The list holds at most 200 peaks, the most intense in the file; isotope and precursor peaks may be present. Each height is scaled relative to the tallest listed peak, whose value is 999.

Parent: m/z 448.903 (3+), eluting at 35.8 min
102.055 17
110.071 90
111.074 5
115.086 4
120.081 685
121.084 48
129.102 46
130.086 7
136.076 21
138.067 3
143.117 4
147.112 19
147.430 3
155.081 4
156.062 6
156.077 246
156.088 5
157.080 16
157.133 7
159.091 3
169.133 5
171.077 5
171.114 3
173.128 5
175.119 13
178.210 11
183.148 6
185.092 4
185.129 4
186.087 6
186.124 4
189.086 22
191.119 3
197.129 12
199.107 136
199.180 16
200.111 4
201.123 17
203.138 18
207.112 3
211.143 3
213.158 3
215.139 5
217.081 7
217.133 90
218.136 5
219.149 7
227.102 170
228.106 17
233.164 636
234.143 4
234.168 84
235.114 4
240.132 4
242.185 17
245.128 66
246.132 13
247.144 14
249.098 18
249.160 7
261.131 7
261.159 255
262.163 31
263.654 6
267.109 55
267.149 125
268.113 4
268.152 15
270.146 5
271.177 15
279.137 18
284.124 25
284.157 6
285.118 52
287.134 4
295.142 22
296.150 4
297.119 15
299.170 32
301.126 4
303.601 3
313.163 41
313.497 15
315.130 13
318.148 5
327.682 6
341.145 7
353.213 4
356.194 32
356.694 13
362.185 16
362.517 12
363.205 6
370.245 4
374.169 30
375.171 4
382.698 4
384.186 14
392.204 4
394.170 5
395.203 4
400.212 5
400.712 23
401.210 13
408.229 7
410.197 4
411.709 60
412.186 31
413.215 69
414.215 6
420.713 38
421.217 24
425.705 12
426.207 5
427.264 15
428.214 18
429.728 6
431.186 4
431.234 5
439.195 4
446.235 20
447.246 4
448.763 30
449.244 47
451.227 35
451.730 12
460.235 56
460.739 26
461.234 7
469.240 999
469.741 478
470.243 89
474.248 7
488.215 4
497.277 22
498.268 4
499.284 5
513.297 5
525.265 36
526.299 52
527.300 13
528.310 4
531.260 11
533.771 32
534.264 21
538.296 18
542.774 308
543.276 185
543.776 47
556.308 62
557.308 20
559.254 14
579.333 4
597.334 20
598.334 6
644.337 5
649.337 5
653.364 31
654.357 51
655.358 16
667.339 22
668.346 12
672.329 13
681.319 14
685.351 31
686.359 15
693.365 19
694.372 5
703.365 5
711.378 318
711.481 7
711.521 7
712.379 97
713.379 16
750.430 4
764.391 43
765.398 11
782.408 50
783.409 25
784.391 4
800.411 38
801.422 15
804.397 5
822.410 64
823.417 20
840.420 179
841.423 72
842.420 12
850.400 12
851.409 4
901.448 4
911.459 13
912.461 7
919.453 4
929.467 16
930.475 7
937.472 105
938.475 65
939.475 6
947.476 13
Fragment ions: 156.077 [y(1) +H], 285.118 [y(2) +E], 413.215 [y(3) +K], 207.112 [y(3)²⁺], 526.299 [y(4) +L], 263.654 [y(4)²⁺], 597.334 [y(5) +A], 299.170 [y(5)²⁺], 654.357 [y(6) +G], 327.682 [y(6)²⁺], 711.378 [y(7) +G], 356.194 [y(7)²⁺], 840.420 [y(8) +E], 420.713 [y(8)²⁺], 937.472 [y(9) +P], 469.240 [y(9)²⁺], 313.163 [y(9)³⁺], 542.774 [y(10)²⁺ +F], 362.185 [y(10)³⁺], 261.159 [b(2) +LF], 408.229 [b(3) +F], 138.067 [y(1)-H2O], 267.109 [y(2)-H2O], 395.203 [y(3)-H2O], 693.365 [y(7)-H2O], 822.410 [y(8)-H2O], 411.709 [y(8)-H2O²⁺], 460.235 [y(9)-H2O²⁺], 533.771 [y(10)-H2O²⁺], 534.264 [y(10)-NH3²⁺], 233.164 [a(2)], 157.133 [AL-CO internal], 185.129 [AL internal], 186.087 [GGA internal], 199.107 [PE-CO internal], 217.133 [FP-CO internal], 227.102 [PE internal], 242.185 [LK internal], 245.128 [FP internal], 267.149 [FF-CO internal], 284.124 [PEG internal], 295.142 [FF internal], 315.130 [EGGA internal], 341.145 [PEGG internal], 370.245 [GALK internal], 374.169 [FPE internal], 412.186 [PEGGA internal], 431.186 [FPEG internal], 525.265 [PEGGAL internal], 102.055 [Imm-E], 110.071 [Imm-H], 120.081 [Imm-F], 111.074 [Imm-H isotope], 121.084 [Imm-F isotope], 157.080 [y(1) isotope], 200.111 [PE-CO internal isotope], 218.136 [FP-CO internal isotope], 228.106 [PE internal isotope], 234.168 [a(2) isotope], 246.132 [FP internal isotope], 262.163 [b(2) isotope], 268.113 [y(2)-H2O isotope], 268.152 [FF-CO internal isotope], 296.150 [FF internal isotope], 313.497 [y(9)³⁺ isotope], 356.694 [y(7)²⁺ isotope], 362.517 [y(10)³⁺ isotope], 375.171 [FPE internal isotope], 414.215 [y(3) isotope], 421.217 [y(8)²⁺ isotope], 460.739 [y(9)-H2O²⁺ isotope], 461.234 [y(9)-H2O²⁺ 2nd isotope], 469.741 [y(9)²⁺ isotope], 470.243 [y(9)²⁺ 2nd isotope], 527.300 [y(4) isotope], 528.310 [y(4) 2nd isotope], 543.276 [y(10)²⁺ isotope], 543.776 [y(10)²⁺ 2nd isotope], 598.334 [y(5) isotope], 655.358 [y(6) isotope], 694.372 [y(7)-H2O isotope], 712.379 [y(7) isotope], 713.379 [y(7) 2nd isotope], 823.417 [y(8)-H2O isotope], 841.423 [y(8) isotope], 842.420 [y(8) 2nd isotope], 938.475 [y(9) isotope], 939.475 [y(9) 2nd isotope]
Call: LFFPEGGALKEH
Posterior probability: 0.99
Modified residues: none
Molecular formula: C64H93N15O17
Calculated monoisotopic mass: 1343.6874 Da
Bond coverage: 10 of 11
Neutral mass: 1343.687 Da
Peptide ends: one end was not made by the enzyme
Residues the ladder does not order: L1-F2

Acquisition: Sample conditions: run type: standard; material: synthetic tryptic peptide pool. Mass spectrometer Orbitrap Fusion ETD, fragmentation HCD. The peptides are synthetic standards.